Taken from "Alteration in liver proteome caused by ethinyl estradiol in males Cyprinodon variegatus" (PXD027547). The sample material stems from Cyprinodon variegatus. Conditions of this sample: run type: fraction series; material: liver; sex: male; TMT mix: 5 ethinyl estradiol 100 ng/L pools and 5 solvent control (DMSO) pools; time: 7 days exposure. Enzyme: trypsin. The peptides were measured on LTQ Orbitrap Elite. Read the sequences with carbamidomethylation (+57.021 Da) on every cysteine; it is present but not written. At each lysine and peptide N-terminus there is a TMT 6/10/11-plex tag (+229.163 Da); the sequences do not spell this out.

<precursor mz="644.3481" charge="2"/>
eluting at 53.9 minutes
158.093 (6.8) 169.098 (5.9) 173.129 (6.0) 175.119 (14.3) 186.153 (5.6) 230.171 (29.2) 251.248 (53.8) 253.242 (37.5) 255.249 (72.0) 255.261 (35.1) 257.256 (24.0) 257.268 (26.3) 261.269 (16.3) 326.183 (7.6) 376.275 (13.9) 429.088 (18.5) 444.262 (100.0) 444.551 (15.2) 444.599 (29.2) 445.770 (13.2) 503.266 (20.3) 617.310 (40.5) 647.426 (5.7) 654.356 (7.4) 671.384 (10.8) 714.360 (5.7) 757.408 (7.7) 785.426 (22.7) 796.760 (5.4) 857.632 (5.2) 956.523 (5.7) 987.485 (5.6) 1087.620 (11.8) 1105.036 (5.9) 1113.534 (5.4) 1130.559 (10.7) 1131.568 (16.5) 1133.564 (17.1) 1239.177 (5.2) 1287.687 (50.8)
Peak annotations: 175.119 -> y1, 671.384 -> y6, 785.426 -> y7, 987.485 -> y9, 503.266 -> b3, 617.310 -> b4, 714.360 -> b5, 158.093 -> y1-NH3, 654.356 -> y6-NH3, 1287.687 -> parent, 230.171 -> cleaved tag
Possible identities:
1. ASDNPALQSR (very strong)
Monoisotopic mass: 1286.6782 Da | Bond coverage: 5 of 9 | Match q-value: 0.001 | From protein: peptidylprolyl isomerase (A0A3Q2EB14) | Residues: 407-416 | Taxon: Cyprinodon variegatus | Measured neutral mass: 1286.682 Da | Order not shown by the fragments: S2-D3, A6-S9